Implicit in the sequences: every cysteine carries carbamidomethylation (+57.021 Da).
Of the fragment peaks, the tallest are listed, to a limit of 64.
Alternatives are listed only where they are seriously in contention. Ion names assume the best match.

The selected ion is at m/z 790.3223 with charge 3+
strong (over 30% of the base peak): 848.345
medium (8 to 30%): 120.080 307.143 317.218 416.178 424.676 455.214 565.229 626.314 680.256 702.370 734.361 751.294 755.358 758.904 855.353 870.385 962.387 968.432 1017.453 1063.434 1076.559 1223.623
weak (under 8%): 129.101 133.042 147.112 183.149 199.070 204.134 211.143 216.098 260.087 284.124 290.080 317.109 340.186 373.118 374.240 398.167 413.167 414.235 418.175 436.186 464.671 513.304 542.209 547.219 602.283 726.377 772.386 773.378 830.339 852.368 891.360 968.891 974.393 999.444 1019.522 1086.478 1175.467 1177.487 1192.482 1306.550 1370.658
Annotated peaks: 848.345 y7, 424.676 y7^2, 680.256 y5, 416.178 b5, 870.385 b9, 962.387 y8, 751.294 y6, 307.143 y2, 755.358 b8, 120.080 imm F, 1017.453 b10, 455.214 internal DPLE, 1063.434 y9, 565.229 y4, 626.314 b7, 129.101 a2, 340.186 internal PLE, 133.042 imm C(cam), 317.109 internal GSGD, 290.080 internal CE, 436.186 y3, 183.149 internal PL-CO, 398.167 b5-H2O, 284.124 internal PAD, 542.209 internal PADEE, 830.339 y7-H2O, 1177.487 b11, 147.112 y1, 418.175 y3-H2O, 260.087 internal SGD, 211.143 internal PL, 999.444 b10-H2O, 413.167 internal PADE, 602.283 internal PLEDF, 968.891 y16-NH3^2, 1192.482 y10, 547.219 y4-H2O, 216.098 internal TN, 852.368 b9-H2O
Proposed peptides:
- VGSGDPLEDFCETNPADEECK: 99%
Elemental formula: C96H145N25O41S2
Error: -0.9 ppm
Intensity explained: 72%
Cleavages seen: 15 of 20
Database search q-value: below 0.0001
Residues whose order the peaks leave open: V1-D5, P6-L7

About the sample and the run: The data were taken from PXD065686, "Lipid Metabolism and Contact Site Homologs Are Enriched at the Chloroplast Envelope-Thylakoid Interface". Sample source (organism): Lathyrus oleraceus. Pea chloroplasts were lysed, and membranes were separated on discontinuous then continuous sucrose gradients. Fractions were TCA-precipitated, gel-loaded and digested in-gel with trypsin. Peptides were run by nano-LC-MS/MS on a CSH C18 column with an Orbitrap Eclipse and searched with Mascot. Sample details: material: chloroplast membrane fraction; extract: sucrose gradient membrane fraction, in-gel tryptic digest. The digesting enzyme was trypsin. Mass spectrometer: Orbitrap Eclipse.